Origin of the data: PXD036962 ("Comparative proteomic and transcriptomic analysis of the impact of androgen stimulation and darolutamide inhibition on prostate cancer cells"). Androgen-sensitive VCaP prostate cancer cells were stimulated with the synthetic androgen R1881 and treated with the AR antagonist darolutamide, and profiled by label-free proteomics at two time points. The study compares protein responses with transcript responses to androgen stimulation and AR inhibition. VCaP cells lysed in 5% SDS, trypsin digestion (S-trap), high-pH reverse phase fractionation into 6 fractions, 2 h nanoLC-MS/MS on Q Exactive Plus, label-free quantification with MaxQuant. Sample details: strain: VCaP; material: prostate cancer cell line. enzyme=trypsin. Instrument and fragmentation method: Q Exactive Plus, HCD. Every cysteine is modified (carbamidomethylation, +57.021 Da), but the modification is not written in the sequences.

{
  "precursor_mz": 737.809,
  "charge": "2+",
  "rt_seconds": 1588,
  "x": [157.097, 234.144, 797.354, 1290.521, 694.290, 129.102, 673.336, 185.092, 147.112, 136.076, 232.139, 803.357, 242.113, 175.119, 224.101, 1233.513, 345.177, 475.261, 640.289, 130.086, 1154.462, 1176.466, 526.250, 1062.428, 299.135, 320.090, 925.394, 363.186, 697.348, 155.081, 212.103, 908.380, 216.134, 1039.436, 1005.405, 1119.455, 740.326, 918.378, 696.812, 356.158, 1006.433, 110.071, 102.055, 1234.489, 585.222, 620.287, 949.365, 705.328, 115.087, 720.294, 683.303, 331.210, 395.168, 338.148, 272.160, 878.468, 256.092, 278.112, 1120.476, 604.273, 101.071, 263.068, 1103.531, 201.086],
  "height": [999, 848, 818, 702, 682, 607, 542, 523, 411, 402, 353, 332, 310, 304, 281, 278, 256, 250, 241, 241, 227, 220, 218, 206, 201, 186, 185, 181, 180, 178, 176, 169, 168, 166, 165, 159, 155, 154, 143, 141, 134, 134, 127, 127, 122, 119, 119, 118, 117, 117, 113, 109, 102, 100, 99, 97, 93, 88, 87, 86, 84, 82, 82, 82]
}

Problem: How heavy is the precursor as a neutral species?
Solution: That works out to 1473.603 Da: (m/z − 1.00728) × 2.

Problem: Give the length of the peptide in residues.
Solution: Length: 15 residues.

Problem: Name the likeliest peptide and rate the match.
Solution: SPGGGGGSDYNYESK, 0.99

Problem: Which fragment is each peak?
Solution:
m/z 147.112: y1
m/z 234.144: y2
m/z 363.186: y3
m/z 526.250: y4
m/z 640.289: y5
m/z 803.357: y6
m/z 918.378: y7
m/z 1005.405: y8
m/z 1062.428: y9
m/z 1119.455: y10
m/z 1176.466: y11
m/z 1233.513: y12
m/z 1290.521: y13
m/z 694.290: y14^2
m/z 185.092: b2
m/z 242.113: b3
m/z 299.135: b4
m/z 356.158: b5
m/z 949.365: b11
m/z 129.102: y1-H2O
m/z 130.086: y1-NH3
m/z 216.134: y2-H2O
m/z 345.177: y3-H2O
m/z 224.101: b3-H2O
m/z 338.148: b5-H2O
m/z 395.168: b6-H2O
m/z 157.097: a2
m/z 155.081: internal-PG
m/z 212.103: internal-PGG
m/z 278.112: internal-YN
m/z 102.055: Imm-E
m/z 136.076: Imm-Y

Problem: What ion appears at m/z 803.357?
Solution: Ion: y6. m/z: 803.357. Corresponds to the last 6 residues (YNYESK), charge 1+.

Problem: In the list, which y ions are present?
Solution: y1, y2, y3, y4, y5, y6, y7, y8, y9, y10, y11, y12, y13 and y14.